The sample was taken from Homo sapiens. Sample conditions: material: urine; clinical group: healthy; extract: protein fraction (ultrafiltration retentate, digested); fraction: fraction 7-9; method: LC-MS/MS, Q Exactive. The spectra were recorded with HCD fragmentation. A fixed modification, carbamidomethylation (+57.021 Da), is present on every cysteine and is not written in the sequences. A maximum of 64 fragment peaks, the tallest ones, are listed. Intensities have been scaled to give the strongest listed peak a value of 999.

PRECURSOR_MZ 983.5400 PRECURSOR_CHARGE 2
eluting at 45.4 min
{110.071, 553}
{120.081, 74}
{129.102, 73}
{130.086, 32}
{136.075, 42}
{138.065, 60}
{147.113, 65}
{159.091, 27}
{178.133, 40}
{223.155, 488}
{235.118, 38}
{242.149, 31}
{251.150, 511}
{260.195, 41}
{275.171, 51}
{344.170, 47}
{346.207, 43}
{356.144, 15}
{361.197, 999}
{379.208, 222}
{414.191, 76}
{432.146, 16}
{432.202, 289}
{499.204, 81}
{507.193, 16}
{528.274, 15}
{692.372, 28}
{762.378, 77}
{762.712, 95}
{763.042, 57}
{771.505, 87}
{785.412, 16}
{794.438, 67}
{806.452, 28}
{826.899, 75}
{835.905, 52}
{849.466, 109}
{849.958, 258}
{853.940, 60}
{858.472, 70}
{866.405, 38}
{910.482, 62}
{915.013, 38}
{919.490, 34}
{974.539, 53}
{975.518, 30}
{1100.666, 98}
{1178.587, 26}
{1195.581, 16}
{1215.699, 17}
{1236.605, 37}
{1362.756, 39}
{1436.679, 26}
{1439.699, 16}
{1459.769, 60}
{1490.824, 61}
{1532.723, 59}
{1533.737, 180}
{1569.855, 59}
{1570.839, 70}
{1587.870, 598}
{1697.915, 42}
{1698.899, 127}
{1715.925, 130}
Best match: HIQPGAFDTLDRLLELK (confidence 99%)
Formula: C89H144N24O26 | Error: -1.5 ppm | Share of listed intensity explained: 75% | Measured neutral mass: 1965.065 Da
Fragment matches:
* 110.071 = immonium H
* 120.081 = immonium F
* 129.102 = y1-H2O
* 130.086 = y1-NH3
* 147.113 = y1
* 223.155 = a2
* 242.149 = int(IQ)
* 251.150 = b2
* 260.195 = y2
* 361.197 = b3-H2O
* 379.208 = b3
* 771.505 = y6
* 794.438 = y14²⁺
* 849.466 = y15-H2O²⁺
* 849.958 = y15-NH3²⁺
* 853.940 = b15²⁺
* 858.472 = y15²⁺
* 866.405 = b8
* 910.482 = b16²⁺
* 915.013 = y16²⁺
* 974.539 = precursor-H2O²⁺
* 1100.666 = y9
* 1195.581 = b11
* 1215.699 = y10
* 1362.756 = y11
* 1490.824 = y13
* 1569.855 = y14-H2O
* 1570.839 = y14-NH3
* 1587.870 = y14
* 1697.915 = y15-H2O
* 1698.899 = y15-NH3
* 1715.925 = y15